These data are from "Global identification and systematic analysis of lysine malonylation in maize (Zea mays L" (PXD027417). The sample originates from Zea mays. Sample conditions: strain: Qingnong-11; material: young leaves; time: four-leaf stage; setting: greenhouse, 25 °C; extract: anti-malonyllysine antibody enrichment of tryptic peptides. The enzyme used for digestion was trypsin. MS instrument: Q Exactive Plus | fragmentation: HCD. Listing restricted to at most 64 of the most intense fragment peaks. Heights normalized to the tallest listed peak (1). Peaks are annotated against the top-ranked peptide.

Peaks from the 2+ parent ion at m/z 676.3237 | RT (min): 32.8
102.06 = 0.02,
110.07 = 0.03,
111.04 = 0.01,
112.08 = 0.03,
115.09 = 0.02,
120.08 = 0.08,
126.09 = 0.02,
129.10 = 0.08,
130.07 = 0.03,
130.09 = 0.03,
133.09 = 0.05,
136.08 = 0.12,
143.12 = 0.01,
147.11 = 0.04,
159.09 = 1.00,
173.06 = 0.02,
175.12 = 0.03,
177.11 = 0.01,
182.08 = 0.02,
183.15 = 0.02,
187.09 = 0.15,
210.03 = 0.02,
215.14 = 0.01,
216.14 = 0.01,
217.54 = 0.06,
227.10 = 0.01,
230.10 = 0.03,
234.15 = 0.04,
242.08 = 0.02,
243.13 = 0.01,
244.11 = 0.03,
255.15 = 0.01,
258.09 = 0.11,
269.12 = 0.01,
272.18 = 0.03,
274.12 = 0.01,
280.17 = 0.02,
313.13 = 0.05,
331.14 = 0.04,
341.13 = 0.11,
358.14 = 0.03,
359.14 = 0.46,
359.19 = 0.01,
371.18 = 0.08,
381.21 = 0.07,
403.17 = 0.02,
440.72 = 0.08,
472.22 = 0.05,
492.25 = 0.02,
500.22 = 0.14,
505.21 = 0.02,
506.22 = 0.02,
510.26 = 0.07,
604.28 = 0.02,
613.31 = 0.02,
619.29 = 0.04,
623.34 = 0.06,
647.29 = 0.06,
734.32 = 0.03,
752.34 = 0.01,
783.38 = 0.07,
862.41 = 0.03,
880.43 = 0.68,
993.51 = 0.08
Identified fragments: 147.11 = y1 +K, 234.15 = y2 +S, 381.21 = y3 +F, 510.26 = y4 +E, 623.34 = y5 +L, 783.38 = y6 +C[+57.0215], 880.43 = y7 +P, 440.72 = y7²⁺, 993.51 = y8 +I, 173.06 = b2 +N[+0.9840]G, 359.14 = b3 +W, 472.22 = b4 +I, 129.10 = y1-H2O, 130.09 = y1-NH3, 216.14 = y2-H2O, 492.25 = y4-H2O, 862.41 = y7-H2O, 341.13 = b3-H2O, 331.14 = a3, 215.14 = int LE-CO, 230.10 = int PC[+57.0215]-CO, 243.13 = int LE, 244.11 = int GW, 258.09 = int PC[+57.0215], 274.12 = int C[+57.0215]L, 371.18 = int IPC[+57.0215], 403.17 = int C[+57.0215]LE, 500.22 = int PC[+57.0215]LE, 647.29 = int PC[+57.0215]LEF, 734.32 = int PC[+57.0215]LEFS, 102.06 = E immonium, 120.08 = F immonium, 159.09 = W immonium
Assignment: N[+0.9840]GWIPC[+57.0215]LEFSK, 98%
PTMs: deamidation on N1 and carbamidomethylation on C6
Explained intensity: 79%
Measured neutral mass: 1350.633 Da
Residues whose order the peaks leave open: N1-G2